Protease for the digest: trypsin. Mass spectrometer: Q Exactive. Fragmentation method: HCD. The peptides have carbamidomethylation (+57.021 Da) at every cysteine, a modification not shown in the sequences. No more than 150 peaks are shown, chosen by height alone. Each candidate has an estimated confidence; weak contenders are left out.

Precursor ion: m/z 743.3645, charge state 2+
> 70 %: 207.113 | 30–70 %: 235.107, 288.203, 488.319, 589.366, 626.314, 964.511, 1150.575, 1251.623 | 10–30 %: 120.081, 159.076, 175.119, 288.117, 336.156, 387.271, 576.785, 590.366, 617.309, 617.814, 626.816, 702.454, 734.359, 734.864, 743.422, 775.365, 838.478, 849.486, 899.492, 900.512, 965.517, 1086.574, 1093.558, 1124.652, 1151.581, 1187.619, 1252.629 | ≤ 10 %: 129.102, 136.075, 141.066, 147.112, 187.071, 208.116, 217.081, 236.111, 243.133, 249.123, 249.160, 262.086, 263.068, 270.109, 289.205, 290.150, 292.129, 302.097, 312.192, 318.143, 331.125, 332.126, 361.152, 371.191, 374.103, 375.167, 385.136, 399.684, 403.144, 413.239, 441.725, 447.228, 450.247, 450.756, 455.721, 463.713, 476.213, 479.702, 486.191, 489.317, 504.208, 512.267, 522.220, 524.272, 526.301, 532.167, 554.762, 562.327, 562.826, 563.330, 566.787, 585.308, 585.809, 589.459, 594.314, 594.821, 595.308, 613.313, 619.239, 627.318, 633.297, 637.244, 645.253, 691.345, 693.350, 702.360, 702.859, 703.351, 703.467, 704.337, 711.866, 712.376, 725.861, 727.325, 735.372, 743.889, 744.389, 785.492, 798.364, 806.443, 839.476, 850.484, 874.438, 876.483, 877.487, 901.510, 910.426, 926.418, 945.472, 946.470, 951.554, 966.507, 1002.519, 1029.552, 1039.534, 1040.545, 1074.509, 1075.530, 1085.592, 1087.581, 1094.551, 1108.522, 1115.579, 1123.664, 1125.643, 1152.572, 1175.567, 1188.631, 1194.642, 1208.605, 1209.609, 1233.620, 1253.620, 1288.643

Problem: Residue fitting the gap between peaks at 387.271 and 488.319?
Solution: Delta = 101.048; match: threonine (T) (residue mass 101.048).

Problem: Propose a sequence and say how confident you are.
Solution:
1. SFTGEDM(ox)LTTVLR, 99%

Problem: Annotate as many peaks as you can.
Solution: 120.081 -> imm. F, 141.066 -> int. TG-H2O, 159.076 -> int. TG, 175.119 -> y1, 187.071 -> int. GE, 207.113 -> a2, 208.116 -> a2+i, 235.107 -> b2, 236.111 -> b2+i, 249.123 -> int. FT, 263.068 -> int. DM(ox), 270.109 -> int. TGE-H2O, 288.117 -> int. TGE, 288.203 -> y2, 289.205 -> y2+i, 302.097 -> int. GED, 318.143 -> b3-H2O, 336.156 -> b3, 375.167 -> b4-H2O, 387.271 -> y3, 403.144 -> int. TGED, 488.319 -> y4, 504.208 -> b5-H2O, 522.220 -> b5, 566.787 -> y10-H2O²⁺, 589.366 -> y5, 590.366 -> y5+i, 594.314 -> y11-CH4SO²⁺, 594.821 -> y11-CH4SO²⁺+i, 617.309 -> y11-H2O²⁺, 617.814 -> y11-H2O²⁺+i, 619.239 -> b6-H2O, 626.314 -> y11²⁺, 626.816 -> y11²⁺+i, 627.318 -> y11²⁺+2i, 637.244 -> b6, 702.454 -> y6, 734.359 -> prec-H2O²⁺, 734.864 -> prec-H2O²⁺+i, 785.492 -> y7-CH4SO, 849.486 -> y7, 850.484 -> y7+i, 900.512 -> y8-CH4SO, 901.510 -> y8-CH4SO+i, 964.511 -> y8, 965.517 -> y8+i, 1029.552 -> y9-CH4SO, 1086.574 -> y10-CH4SO, 1087.581 -> y10-CH4SO+i, 1093.558 -> y9, 1150.575 -> y10, 1151.581 -> y10+i, 1187.619 -> y11-CH4SO, 1188.631 -> y11-CH4SO+i, 1233.620 -> y11-H2O, 1251.623 -> y11, 1252.629 -> y11+i

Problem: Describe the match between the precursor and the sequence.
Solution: Error in ppm: -2.5 (calculated m/z 743.3663).

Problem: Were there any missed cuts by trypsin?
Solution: Missed sites: 0.

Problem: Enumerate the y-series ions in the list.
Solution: y1, y2, y3, y4, y5, y6, y7, y8, y9, y10 and y11.